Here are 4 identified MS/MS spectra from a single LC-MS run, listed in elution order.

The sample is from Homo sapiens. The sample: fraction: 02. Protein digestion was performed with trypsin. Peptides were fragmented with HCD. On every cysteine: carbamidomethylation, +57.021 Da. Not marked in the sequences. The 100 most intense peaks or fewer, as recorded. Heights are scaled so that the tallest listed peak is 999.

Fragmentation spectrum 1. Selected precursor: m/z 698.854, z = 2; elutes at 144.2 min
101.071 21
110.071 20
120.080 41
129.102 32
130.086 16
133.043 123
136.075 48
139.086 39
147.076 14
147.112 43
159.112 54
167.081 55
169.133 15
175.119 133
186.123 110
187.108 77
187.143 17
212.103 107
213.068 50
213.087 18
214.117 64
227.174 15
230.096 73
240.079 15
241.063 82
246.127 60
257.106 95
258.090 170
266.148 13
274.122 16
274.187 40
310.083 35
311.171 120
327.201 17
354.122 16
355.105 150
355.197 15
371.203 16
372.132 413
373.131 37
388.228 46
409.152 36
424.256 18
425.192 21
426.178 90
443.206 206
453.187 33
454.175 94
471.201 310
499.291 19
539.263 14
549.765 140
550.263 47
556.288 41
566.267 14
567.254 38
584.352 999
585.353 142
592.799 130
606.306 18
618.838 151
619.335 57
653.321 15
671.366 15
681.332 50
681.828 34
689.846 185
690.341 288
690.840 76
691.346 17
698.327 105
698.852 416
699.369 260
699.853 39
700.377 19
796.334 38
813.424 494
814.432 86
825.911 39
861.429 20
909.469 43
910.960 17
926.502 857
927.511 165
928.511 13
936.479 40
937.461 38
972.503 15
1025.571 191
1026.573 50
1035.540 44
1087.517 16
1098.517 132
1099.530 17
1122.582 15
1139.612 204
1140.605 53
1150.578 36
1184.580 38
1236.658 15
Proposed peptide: CPNVLNDPVNVR
Match probability: 0.99
Chemical formula: C58H97N19O19S
Peak labels: a1 at 133.043, y1 at 175.119, int(NV-CO) at 186.123, int(PN) at 212.103, int(DP) at 213.087, int(NV) at 214.117, a2 at 230.096, b2-H2O at 240.079, b2 at 258.090, y2 at 274.187, int(PNV) at 311.171, int(NVL) at 327.201, b3-H2O at 354.122, b3-NH3 at 355.105, y3-NH3 at 371.203, b3 at 372.132, y3 at 388.228, int(PNVL) at 424.256, a4 at 443.206, b4-H2O at 453.187, b4-NH3 at 454.175, b4 at 471.201, b5-NH3 at 567.254, y5 at 584.352, y5 13C at 585.353, y11++ at 618.838, y11++ 13C at 619.335, int(PNVLND) at 653.321, precursor-H2O++ at 689.846, precursor-NH3++ at 690.341, precursor-NH3++ 13C at 690.840, precursor-NH3++ 13C2 at 691.346, precursor++ at 698.852, b7-NH3 at 796.334, y7 at 813.424, y7 13C at 814.432, y8-NH3 at 909.469, y8 at 926.502, y8 13C at 927.511, y8 13C2 at 928.511, y9 at 1025.571, y9 13C at 1026.573, y10-NH3 at 1122.582, y10 at 1139.612, y11 at 1236.658

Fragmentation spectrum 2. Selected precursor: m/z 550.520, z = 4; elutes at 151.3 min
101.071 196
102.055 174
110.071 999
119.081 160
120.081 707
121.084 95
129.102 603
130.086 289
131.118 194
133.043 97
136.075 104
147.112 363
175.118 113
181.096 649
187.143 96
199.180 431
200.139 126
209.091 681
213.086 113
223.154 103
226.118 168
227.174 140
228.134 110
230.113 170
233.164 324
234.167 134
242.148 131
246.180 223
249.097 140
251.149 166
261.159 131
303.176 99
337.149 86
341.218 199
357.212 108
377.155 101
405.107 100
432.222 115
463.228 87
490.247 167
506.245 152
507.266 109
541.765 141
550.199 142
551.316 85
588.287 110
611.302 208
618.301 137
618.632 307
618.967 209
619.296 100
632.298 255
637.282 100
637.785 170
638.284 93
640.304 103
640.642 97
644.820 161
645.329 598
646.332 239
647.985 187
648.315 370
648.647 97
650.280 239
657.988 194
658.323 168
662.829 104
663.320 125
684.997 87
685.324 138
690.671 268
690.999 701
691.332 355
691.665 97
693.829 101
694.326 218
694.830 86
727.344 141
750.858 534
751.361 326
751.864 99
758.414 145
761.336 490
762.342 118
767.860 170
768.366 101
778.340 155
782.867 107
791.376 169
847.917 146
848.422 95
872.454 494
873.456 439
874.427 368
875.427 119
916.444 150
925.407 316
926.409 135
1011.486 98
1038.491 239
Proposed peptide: EPTQNKPDLHLFQCDEVK via the M+1 peak
Match probability: 0.90
Chemical formula: C95H148N26O32S
Peak labels: Imm-Q at 101.071, a1 at 102.055, Imm-H at 110.071, Imm-F at 120.081, Imm-F 13C at 121.084, y1-H2O at 129.102, y1-NH3 at 130.086, Imm-C(cam) at 133.043, y1 at 147.112, b2-H2O at 209.091, y2 at 246.180, y3-H2O at 357.212, int(CDE) at 405.107, int(PDLH) at 463.228, y4 at 490.247, y10++ at 644.820, y5 at 650.280, y16+++ at 657.988, y16+++ 13C at 658.323, y12++ at 750.858, y12++ 13C at 751.361, y12++ 13C2 at 751.864, y6 at 778.340, y7 at 925.407, y7 13C at 926.409, y8 at 1038.491
Likely co-fragmented peptide: LQQHIQELEAHLEAEEGAR (4+, m/z 551.03): y1 at 175.118, b2 at 242.148, y3 at 303.176, y4 at 432.222, b4 at 507.266, y6 at 632.298, y7 at 761.336, y8 at 874.427, y9 at 1011.486

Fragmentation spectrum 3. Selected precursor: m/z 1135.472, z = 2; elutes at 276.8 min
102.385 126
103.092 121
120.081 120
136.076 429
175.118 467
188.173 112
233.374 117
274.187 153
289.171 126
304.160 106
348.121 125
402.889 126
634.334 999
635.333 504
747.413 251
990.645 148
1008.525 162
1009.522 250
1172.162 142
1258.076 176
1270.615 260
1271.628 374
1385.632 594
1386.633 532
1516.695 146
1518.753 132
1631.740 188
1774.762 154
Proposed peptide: YSDESGN(deam)MDFDNFISCLVR
Match probability: 0.98
Chemical formula: C96H140N24O36S2
Peak labels: Imm-F at 120.081, Imm-Y at 136.076, y1 at 175.118, y2 at 274.187, b3-H2O at 348.121, y5 at 634.334, y5 13C at 635.333, y6 at 747.413, y8 at 1008.525, y10 at 1270.615, y10 13C at 1271.628, y11 at 1385.632, y11 13C at 1386.633, y12 at 1516.695, y13 at 1631.740

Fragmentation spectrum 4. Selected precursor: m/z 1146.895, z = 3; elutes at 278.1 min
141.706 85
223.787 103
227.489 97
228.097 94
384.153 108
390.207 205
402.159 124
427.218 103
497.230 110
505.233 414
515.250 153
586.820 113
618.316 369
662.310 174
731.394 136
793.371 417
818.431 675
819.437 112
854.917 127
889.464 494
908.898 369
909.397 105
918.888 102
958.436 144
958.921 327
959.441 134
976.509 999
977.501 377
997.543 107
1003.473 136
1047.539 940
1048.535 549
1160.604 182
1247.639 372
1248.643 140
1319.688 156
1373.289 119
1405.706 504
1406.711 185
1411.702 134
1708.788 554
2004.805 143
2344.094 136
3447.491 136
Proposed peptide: GNTELFGGQVDGDNETLSVVSASLASASLLDTNR via the M+1 peak
Match probability: 0.90
Chemical formula: C143H233N41O57
Peak labels: b4-H2O at 384.153, y3 at 390.207, b4 at 402.159, b5-H2O at 497.230, y4 at 505.233, b5 at 515.250, y5 at 618.316, b6 at 662.310, y6 at 731.394, y7 at 818.431, y7 13C at 819.437, y8 at 889.464, y9 at 976.509, b10 at 1003.473, y10 at 1047.539, y10 13C at 1048.535, y11 at 1160.604, y12 at 1247.639, y12 13C at 1248.643, y14 at 1405.706, y14 13C at 1406.711